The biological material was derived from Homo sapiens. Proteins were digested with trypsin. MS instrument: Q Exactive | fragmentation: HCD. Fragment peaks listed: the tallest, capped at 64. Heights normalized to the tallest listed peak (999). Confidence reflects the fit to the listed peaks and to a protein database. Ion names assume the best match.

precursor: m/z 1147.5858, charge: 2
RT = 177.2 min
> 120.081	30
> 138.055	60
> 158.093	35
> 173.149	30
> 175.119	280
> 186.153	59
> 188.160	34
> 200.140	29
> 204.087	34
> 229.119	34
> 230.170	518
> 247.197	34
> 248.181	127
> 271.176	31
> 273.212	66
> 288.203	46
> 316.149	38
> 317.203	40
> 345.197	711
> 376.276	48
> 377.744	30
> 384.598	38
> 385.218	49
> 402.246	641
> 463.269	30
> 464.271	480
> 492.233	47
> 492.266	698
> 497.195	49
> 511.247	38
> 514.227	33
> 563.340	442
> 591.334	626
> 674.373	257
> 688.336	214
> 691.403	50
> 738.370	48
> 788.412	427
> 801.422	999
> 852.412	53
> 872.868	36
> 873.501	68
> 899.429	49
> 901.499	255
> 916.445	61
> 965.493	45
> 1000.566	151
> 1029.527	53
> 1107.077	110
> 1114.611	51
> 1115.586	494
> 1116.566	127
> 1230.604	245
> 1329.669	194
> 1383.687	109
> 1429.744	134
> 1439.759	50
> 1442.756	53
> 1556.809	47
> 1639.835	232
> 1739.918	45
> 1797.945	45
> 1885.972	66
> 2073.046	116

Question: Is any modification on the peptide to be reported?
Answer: Yes. Present: a TMT 6/10/11-plex tag on the N-terminus and oxidation on M4.

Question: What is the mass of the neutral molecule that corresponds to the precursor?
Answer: Mass (neutral) 2293.157 Da, computed as (m/z − 1.00728) × 2.

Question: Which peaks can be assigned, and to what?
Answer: 801.422 [y7] | 345.197 [b1] | 492.266 [b2] | 402.246 [y3] | 591.334 [b3] | 230.170 [tag ion] | 1115.586 [parent-CH4SO 2+] | 464.271 [a2] | 563.340 [a3] | 788.412 [b5-CH4SO] | 175.119 [y1] | 674.373 [b4-CH4SO] | 901.499 [b6-CH4SO] | 1230.604 [y11] | 1639.835 [y15-CH4SO] | 688.336 [y6] | 1329.669 [y12] | 1000.566 [b7-CH4SO] | 1429.744 [b11-CH4SO] | 1116.566 [y10] | 1885.972 [y17-CH4SO] | 916.445 [y8] | 852.412 [b5] | 1442.756 [y13] | 1029.527 [y9] | 1114.611 [b8-CH4SO] | 385.218 [y3-NH3] | 899.429 [y8-NH3] | 738.370 [b4] | 1556.809 [y14] | 288.203 [y2] | 965.493 [b6] | 317.203 [a1] | 316.149 [int SLD] | 158.093 [y1-NH3] | 229.119 [int LD] | 271.176 [y2-NH3] | 120.081 [immonium F]

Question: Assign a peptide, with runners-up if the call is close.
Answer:
#1 (+229.16)-DFVM(+15.99)NLVNSLDIGNDNIR, 0.99

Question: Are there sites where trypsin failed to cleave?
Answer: None.

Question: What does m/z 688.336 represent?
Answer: The peak at m/z 688.336 belongs to y6, i.e. the last 6 residues (GNDNIR), charge 1+.

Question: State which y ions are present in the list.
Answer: y1, y2, y3, y6, y7, y8, y9, y10, y11, y12, y13 and y14.

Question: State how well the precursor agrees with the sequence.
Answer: Error in ppm: -0.2 (calculated m/z 1147.5860).